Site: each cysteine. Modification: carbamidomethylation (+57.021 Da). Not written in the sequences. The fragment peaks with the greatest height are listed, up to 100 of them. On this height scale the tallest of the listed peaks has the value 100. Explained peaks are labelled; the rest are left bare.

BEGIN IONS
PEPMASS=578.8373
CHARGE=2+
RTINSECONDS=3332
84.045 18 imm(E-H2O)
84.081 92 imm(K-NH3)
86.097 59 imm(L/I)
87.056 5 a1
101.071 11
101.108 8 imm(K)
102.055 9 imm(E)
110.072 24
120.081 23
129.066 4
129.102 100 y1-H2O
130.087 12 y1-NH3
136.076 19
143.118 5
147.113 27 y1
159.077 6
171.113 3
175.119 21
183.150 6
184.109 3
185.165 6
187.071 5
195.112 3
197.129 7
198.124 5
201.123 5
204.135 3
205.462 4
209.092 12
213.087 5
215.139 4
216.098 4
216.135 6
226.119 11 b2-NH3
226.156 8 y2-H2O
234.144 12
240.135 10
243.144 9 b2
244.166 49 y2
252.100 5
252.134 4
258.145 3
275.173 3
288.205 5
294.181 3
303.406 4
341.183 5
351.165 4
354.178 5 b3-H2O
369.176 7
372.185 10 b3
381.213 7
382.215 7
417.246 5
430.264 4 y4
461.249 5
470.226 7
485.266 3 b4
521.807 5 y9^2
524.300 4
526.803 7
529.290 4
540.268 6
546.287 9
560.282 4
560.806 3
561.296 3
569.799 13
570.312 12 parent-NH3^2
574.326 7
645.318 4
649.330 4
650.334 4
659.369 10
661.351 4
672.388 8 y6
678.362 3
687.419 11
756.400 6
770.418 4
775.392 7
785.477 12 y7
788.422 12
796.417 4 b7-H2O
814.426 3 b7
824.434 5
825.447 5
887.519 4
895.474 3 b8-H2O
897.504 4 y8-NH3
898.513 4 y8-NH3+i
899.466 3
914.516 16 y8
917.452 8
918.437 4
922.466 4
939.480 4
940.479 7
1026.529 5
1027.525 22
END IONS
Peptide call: NKELELSVPK
Match confidence: 0.99
Calculated monoisotopic mass: 1155.6499 Da
Error: +8.7 ppm
Matched intensity: 50%
Source protein: Histone-lysine N-methyltransferase SETD1B (SETD1B, Q9UPS6)
Location: 80-89
Taxon: Homo sapiens
Precursor neutral mass: 1155.660 Da
Order not fixed by the main ion series: E5-L6

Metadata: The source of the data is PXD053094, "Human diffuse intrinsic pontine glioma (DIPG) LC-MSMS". The biological source of the sample is Homo sapiens. Experimental condition: material: anti-Flag immunoprecipitate from whole-cell lysate; extract: Flag affinity pull-down, SDS-PAGE gel bands. The peptides result from digestion with trypsin. MS instrument: Q Exactive HF | fragmentation: HCD.